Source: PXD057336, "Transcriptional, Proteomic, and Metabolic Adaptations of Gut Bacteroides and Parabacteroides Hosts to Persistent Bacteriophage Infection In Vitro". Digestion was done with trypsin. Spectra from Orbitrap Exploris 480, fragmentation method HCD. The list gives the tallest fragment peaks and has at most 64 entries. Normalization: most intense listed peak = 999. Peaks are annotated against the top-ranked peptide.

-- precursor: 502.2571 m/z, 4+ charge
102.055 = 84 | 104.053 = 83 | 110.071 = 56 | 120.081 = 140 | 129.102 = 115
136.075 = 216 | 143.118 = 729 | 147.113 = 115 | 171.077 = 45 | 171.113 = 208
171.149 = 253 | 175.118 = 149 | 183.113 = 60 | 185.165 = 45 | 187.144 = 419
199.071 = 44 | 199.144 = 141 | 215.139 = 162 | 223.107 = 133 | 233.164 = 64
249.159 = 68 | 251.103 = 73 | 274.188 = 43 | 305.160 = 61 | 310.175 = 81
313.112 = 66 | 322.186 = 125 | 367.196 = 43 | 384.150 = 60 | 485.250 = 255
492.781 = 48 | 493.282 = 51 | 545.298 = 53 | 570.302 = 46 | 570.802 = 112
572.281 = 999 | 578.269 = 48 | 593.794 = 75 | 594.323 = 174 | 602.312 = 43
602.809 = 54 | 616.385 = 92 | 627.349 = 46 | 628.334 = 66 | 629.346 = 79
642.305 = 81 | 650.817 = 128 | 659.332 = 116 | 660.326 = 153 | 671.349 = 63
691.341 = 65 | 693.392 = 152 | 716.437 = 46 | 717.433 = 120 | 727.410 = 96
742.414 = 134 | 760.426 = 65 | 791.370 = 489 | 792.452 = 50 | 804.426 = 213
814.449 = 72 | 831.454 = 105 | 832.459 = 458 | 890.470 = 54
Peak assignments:
m/z 175.118: y1 +R
m/z 322.186: y2 +F
m/z 485.250: y3 +Y
m/z 572.281: y4 +S
m/z 671.349: y5 +V
m/z 305.160: y2-NH3
m/z 199.071: b2-H2O
m/z 313.112: b3-H2O
m/z 384.150: b4-H2O
m/z 602.312: b11-H2O(2+)
m/z 659.332: b12-H2O(2+)
m/z 102.055: a1
m/z 110.071: imm. H
m/z 120.081: imm. F
m/z 136.075: imm. Y
m/z 602.809: b11-H2O(2+) M+1
Candidates, best first:
#1 ESNALHDKLVNNVSYFR [90%]
Modified residues: none
Calculated mass: 2005.0017 Da
Explained intensity: 29%
Protein match: 2-amino-3-ketobutyrate coenzyme A ligase (kbl, A0A6N2VYE3)
Protein's organism: Bacteroides intestinalis